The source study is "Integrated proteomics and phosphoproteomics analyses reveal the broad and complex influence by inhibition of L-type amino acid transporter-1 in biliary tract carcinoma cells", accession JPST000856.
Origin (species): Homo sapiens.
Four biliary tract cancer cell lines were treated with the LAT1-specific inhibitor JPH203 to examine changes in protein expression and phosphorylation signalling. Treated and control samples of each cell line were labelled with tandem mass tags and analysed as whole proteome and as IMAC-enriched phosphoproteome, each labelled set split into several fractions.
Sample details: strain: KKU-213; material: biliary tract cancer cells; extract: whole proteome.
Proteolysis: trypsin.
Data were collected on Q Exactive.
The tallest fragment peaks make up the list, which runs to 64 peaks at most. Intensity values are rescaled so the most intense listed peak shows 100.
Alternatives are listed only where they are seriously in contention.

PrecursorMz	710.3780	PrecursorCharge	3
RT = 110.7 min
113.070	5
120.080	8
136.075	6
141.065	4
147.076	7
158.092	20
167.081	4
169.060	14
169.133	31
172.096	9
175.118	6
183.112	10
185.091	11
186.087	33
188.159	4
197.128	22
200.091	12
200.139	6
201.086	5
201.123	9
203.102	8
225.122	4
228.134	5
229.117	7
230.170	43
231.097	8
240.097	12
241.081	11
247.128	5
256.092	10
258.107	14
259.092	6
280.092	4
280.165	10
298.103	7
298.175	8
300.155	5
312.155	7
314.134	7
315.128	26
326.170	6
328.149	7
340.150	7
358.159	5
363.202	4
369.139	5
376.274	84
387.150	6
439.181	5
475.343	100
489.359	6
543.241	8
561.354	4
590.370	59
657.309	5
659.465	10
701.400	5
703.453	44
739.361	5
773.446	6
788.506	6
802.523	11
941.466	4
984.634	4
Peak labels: y1 = 376.274; y2 = 475.343; y3 = 590.370; y4 = 703.453; y5 = 802.523; b2 = 186.087; b3 = 315.128; b5 = 543.241; b7 = 739.361; b2-NH3 = 169.060; b3-NH3 = 298.103; a2 = 158.092; internal-PV-CO = 169.133; internal-VT-H2O = 183.112; internal-TT-H2O = 185.091; internal-PV = 197.128; internal-QV-CO = 200.139; internal-AE = 201.086; internal-VT = 201.123; internal-TT = 203.102; internal-QV = 228.134; internal-LD = 229.117; internal-TE = 231.097; internal-EQ-H2O = 240.097; internal-EE-H2O = 241.081; internal-EQ = 258.107; internal-EE = 259.092; internal-PVT-H2O = 280.165; internal-PVT = 298.175; internal-DPV = 312.155; internal-LDP = 326.170; internal-ELD-H2O = 340.150; internal-ELD = 358.159; internal-EEQ-H2O = 369.139; internal-EEQ = 387.150; internal-PVTTEE = 657.309; tag ion = 230.170
Hits:
  NAELDPVTTEEQVLDVK[+229.1629] (0.99)
Modifications: a TMT 6/10/11-plex tag on K17; Molecular formula: C89[13C]4H154N21[15N]O34; Error: +0.9 ppm; Cleavages seen: 9 of 16; Source protein: Mitofusin-2 (MFN2, O95140); Position in protein: 63-79; Observed mass: 2128.112 Da; Order taken from the database: N1-A2, L4-D5, P6-V7, T8-Q12